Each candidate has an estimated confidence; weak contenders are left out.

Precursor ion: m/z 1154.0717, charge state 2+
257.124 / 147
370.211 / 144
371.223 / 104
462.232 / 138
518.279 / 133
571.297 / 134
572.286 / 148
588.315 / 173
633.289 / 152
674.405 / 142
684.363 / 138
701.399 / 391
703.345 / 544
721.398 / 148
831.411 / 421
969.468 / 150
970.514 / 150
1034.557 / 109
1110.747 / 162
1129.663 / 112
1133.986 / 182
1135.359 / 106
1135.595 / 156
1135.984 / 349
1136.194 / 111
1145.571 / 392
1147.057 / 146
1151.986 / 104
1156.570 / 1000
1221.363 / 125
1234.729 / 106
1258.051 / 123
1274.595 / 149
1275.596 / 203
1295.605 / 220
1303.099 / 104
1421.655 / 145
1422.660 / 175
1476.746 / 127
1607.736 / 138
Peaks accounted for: 703.345: y6, 831.411: y7, 1274.595: y11, 1421.655: y12, 969.468: y17++, 257.124: b3, 370.211: b4, 588.315: b6, 701.399: b7, 1476.746: b14, 571.297: b6-NH3, 684.363: b7-NH3, 1145.571: parent-NH3++, 1275.596: y11 M+1, 1422.660: y12 M+1
Proposed sequence: NAALFALGQFSENLQPHISSY (prob. 0.90)
Elemental formula: C105H155N27O32 | Calculated mass: 2306.1331 Da | Precursor mass error: -1.9 ppm | Intensity explained: 43% | Bonds covered: 8 of 20 | Protein match: Importin-4 (IPO4, Q8TEX9) | Protein positions: 412-432 | Specificity: one end was not made by the enzyme

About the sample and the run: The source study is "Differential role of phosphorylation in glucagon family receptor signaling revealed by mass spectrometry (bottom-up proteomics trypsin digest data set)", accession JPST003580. The sample analysed here came from Homo sapiens. Experimental condition: strain: FreeStyle 293-F; material: cells; treatment: vehicle (DMSO); time: 10 min. Proteins were digested with trypsin.